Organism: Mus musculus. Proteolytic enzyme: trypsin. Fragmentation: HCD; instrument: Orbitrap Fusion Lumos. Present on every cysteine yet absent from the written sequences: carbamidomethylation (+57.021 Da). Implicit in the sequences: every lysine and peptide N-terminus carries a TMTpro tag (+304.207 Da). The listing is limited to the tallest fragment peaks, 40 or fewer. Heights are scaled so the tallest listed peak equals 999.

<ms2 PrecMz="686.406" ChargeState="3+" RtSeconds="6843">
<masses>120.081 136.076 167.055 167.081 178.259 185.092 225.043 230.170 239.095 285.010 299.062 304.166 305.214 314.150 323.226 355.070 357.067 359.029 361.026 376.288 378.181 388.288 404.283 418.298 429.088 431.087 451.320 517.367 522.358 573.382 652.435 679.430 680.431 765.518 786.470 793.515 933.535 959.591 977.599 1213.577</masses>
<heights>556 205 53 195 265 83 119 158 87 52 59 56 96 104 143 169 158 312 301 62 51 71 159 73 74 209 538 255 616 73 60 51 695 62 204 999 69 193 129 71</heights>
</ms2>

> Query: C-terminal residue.
K = lysine.

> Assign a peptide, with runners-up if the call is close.
VLYLPSFFTYAK
Assignment confidence: very high

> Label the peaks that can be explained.
immonium F 120.081
immonium Y 136.076
int. PS-H2O 167.081
int. PS 185.092
intact tag 305.214
a_1 376.288
b_1 404.283
y_1 451.320
b_2 517.367
y_2 522.358
a_3 652.435
b_3 680.431
a_4 765.518
y_4 786.470
b_4 793.515
y_5 933.535
b_6-H2O 959.591
b_6 977.599

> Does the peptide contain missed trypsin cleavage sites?
No missed sites.

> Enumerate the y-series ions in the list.
y1, y2, y4 and y5.

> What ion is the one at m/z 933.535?
mz=933.535; ion=y_5; description=the last 5 residues (FTYAK), charge 1+

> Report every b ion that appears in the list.
b1, b2, b3, b4 and b6.